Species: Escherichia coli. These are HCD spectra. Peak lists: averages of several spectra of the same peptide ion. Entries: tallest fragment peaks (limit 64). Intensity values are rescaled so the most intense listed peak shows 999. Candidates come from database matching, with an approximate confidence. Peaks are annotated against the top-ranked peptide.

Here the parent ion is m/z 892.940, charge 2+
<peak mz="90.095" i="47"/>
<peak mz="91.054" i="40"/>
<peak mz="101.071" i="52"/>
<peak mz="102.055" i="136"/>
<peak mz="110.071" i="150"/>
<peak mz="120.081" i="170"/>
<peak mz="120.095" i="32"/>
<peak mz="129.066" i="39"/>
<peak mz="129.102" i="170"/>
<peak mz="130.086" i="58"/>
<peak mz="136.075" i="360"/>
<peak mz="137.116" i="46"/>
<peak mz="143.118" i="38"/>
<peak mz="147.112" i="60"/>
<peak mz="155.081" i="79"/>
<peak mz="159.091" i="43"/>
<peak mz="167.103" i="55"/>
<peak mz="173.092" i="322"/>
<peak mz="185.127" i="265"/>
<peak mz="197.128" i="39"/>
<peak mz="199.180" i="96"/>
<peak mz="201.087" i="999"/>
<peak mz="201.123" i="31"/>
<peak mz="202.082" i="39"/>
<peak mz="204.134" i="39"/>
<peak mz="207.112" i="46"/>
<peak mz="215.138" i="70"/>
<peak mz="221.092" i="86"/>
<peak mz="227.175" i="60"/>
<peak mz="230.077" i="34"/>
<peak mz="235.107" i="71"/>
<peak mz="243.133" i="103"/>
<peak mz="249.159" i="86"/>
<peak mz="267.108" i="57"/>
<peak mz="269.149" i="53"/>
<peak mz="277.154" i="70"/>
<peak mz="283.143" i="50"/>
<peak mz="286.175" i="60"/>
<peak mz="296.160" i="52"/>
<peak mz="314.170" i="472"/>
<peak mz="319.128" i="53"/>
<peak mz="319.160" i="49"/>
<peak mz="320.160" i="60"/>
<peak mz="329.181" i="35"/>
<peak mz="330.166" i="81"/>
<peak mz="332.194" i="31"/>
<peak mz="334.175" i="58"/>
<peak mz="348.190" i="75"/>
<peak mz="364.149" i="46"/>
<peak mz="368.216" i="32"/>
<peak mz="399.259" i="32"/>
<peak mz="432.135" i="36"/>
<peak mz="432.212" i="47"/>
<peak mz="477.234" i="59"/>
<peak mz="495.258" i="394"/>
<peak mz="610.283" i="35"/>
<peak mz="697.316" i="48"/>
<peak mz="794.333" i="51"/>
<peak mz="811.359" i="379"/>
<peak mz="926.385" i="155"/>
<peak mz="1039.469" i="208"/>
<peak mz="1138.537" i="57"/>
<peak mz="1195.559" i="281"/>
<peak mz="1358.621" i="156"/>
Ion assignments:
imm(E) 102.055
imm(F) 120.081
imm(Y) 136.075
a(2) 173.092
y(1) 185.127
internal LL-CO 199.180
b(2) 201.087
internal NS 202.082
internal EL-CO 215.138
internal YG 221.092
internal LL 227.175
internal DN 230.077
internal EL 243.133
internal LY-CO 249.159
internal LY 277.154
a(3) 286.175
b(3)-H2O 296.160
b(3) 314.170
internal YGV 320.160
internal LYG 334.175
y(2) 348.190
internal DNSD 432.135
y(3) 495.258
y(4) 610.283
y(5) 697.316
y(6)-NH3 794.333
y(6) 811.359
y(7) 926.385
y(8) 1039.469
y(9) 1138.537
y(10) 1195.559
y(11) 1358.621
Assignment: AELLYGVIDNSDFYR[+10.0083] [near certain, 99%]
Calculated monoisotopic mass: 1783.8656 Da; Share of listed intensity explained: 76%; Cleavages seen: 13 of 14; Order not fixed by the main ion series: A1-E2